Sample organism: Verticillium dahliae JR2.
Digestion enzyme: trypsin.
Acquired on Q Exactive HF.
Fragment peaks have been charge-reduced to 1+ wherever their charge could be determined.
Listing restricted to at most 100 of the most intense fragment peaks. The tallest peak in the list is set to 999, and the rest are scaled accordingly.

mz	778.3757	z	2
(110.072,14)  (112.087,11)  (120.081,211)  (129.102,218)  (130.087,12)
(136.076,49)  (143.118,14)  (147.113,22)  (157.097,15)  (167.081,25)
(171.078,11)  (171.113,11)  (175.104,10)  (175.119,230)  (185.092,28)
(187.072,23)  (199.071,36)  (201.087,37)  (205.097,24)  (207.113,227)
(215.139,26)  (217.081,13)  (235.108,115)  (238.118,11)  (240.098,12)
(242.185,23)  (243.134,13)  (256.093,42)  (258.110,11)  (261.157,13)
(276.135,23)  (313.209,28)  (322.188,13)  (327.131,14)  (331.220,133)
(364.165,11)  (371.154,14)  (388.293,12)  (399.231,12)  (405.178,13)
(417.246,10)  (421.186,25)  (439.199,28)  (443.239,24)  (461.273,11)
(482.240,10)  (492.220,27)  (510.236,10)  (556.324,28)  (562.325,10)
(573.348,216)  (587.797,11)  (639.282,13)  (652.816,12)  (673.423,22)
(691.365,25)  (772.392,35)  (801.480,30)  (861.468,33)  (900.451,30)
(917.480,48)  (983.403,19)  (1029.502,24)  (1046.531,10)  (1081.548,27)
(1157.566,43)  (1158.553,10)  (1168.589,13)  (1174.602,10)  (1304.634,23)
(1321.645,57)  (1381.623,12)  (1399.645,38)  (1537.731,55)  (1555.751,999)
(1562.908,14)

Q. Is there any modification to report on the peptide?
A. No reportable modification.

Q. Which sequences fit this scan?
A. SFFGAEQTDIERR - firm, 99%

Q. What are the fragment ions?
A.
- immonium R-NH3, 112.09
- immonium F, 120.08
- y1+, 175.12
- TD-H2O internal, 199.07
- AE internal, 201.09
- FG internal, 205.10
- a2+, 207.11
- IE-CO internal, 215.14
- TD internal, 217.08
- b2+, 235.11
- EQ-H2O internal, 240.10
- IE internal, 243.13
- EQ internal, 258.11
- FGA internal, 276.14
- y2-H2O+, 313.21
- y2+, 331.22
- b3-H2O+, 364.17
- FGAE internal, 405.18
- b4-H2O+, 421.19
- b4+, 439.20
- y3-NH3+, 443.24
- a5+, 482.24
- b5-H2O+, 492.22
- b5+, 510.24
- y4-NH3+, 556.32
- y4+, 573.35
- y10++, 587.80
- b6+, 639.28
- y11-NH3++, 652.82
- y6-NH3+, 772.39
- y7-NH3+, 900.45
- y7+, 917.48
- b9+, 983.40
- y8-NH3+, 1029.50
- y8+, 1046.53
- y10-NH3+, 1157.57
- y10+, 1174.60
- y11-NH3+, 1304.63
- y11+, 1321.65
- b12+, 1381.62
- precursor+, 1555.75